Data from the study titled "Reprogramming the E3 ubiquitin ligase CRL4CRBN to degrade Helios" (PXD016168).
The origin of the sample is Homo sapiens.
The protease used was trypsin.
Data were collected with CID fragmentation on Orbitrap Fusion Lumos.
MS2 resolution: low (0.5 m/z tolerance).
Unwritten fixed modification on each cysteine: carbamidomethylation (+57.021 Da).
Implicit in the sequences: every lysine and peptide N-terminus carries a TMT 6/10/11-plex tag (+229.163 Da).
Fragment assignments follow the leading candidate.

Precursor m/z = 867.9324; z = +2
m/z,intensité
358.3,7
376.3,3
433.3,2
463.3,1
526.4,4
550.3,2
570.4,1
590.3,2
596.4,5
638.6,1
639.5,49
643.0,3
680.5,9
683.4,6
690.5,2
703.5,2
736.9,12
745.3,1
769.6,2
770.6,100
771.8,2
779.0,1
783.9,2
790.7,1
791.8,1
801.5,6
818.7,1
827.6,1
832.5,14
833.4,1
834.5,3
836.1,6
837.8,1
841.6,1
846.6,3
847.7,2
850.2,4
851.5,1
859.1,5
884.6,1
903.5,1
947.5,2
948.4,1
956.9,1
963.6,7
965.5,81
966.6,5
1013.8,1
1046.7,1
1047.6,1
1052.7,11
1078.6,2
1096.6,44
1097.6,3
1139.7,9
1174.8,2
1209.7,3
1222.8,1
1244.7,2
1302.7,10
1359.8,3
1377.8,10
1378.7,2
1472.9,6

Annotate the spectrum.
358.3 is b1+, 376.3 is y3+, 433.3 is y4+, 526.4 is b3+, 596.4 is y5+, 639.5 is b4+, 683.4 is y6+, 770.6 is b5+, 771.8 is b5+ M+1, 859.1 is parent-H2O++, 947.5 is y9-H2O+, 965.5 is y9+, 966.6 is y9+ M+1, 1052.7 is b8+, 1078.6 is y10-H2O+, 1096.6 is y10+, 1097.6 is y10+ M+1, 1139.7 is b9+, 1209.7 is y11+, 1302.7 is b10+, 1377.8 is y13+, 1378.7 is y13+ M+1, 1472.9 is b12+

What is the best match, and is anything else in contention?
1) QPAIMPGQSYGLED (secure, 99%)

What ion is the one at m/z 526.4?
m/z 526.4 is assigned as b3+, that is, the first 3 residues (QPA), charge 1+.

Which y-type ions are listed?
y3, y4, y5, y6, y9, y10, y11 and y13.

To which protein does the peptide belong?
Heterogeneous nuclear ribonucleoprotein L (HNRNPL, P14866), residues 456 to 469.

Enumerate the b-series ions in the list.
b1, b3, b4, b5, b8, b9, b10 and b12.